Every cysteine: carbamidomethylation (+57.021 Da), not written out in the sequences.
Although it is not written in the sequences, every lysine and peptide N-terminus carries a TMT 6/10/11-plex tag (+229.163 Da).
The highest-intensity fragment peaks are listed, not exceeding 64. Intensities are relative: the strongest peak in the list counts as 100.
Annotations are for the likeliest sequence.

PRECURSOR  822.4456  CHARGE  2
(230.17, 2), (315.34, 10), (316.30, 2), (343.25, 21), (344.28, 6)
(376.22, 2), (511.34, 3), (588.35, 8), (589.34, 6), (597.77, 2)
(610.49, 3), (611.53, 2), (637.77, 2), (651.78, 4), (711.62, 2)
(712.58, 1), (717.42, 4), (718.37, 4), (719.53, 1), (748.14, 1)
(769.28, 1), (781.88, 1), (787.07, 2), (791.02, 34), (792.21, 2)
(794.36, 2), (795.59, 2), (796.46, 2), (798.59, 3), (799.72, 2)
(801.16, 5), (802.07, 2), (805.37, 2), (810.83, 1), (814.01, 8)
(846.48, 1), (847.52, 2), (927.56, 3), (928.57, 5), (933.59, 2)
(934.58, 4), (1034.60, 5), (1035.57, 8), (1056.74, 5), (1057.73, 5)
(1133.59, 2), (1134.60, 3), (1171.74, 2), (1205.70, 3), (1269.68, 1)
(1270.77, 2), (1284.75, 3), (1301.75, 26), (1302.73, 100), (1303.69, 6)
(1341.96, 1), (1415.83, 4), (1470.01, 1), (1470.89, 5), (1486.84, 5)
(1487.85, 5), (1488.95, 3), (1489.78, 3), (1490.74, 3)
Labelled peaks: [(1301.75, "y13"), (343.25, "b1"), (315.34, "a1"), (588.35, "y6"), (1056.74, "b8"), (1034.60, "y10"), (717.42, "y7"), (1284.75, "y13-NH3"), (610.49, "b4"), (927.56, "b7"), (798.59, "b6"), (511.34, "b3"), (711.62, "b5"), (1133.59, "y11"), (933.59, "y9"), (799.72, "b6 iso1"), (712.58, "b5 iso1")]
Proposed sequence: LPAVTSEEGGVAER
How sure: confident, 99%
Monoisotopic mass: 1642.8729 Da | Error: +2.3 ppm | Cleavages seen: 7 of 13 | From protein: Nesprin-2 (SYNE2, Q8WXH0) | Position in protein: 4083-4096

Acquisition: Material from Homo sapiens was analysed. Experimental condition: run type: fraction series; strain: Jurkat; material: cells; health: T-cell acute lymphoblastic leukemia cell line; time: 4 hours; tmt channels: vehicle (DMSO) x3, ALV1 1 µM, ALV2 1 µM; fraction: 17. Proteins were digested with trypsin. MS instrument: Orbitrap Fusion Lumos | fragmentation: CID. Fragment masses are of low resolution, good to about 0.5 m/z.